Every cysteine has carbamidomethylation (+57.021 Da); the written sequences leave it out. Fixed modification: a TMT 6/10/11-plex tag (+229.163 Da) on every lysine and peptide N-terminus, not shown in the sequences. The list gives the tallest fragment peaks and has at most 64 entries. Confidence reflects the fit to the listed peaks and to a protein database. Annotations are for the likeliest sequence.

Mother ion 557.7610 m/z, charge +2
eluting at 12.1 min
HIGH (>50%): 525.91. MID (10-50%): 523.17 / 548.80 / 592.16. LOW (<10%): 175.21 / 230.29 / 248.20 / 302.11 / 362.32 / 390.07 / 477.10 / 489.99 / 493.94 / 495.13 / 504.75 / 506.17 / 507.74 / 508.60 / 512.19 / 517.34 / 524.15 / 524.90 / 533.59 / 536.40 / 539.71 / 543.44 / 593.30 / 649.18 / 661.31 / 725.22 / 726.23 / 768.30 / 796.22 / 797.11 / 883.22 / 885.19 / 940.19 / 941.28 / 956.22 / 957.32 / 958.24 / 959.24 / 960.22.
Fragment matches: 523.17 is y5, 524.15 is y5 isotope, 548.80 is precursor-H2O++, 592.16 is b3, 593.30 is b3 isotope, 649.18 is b4, 725.22 is y7, 726.23 is y7 isotope, 796.22 is b5, 797.11 is b5 isotope, 883.22 is b6, 940.19 is b7, 941.28 is b7 isotope
Best hit: CSDGFSGR - 0.99
Mods: only the fixed ones; Chemical formula: C42[13C]4H72N13[15N]O16S; Precursor error: -0.1 ppm; Share of listed intensity explained: 44%; Bond coverage: 6 of 7

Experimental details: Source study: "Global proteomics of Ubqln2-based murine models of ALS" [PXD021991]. Species in the dataset: Homo sapiens and Mus musculus. Recorded for this sample: material: hippocampus; tmt channels: Ubqln2 knockout and wild type littermates mixed; method: TMT10-plex SPS-MS3, Orbitrap Fusion; fraction: 9. The protein sample was treated with trypsin for digestion. Peptide fragmentation: CID. Fragment tolerance: 0.5 m/z.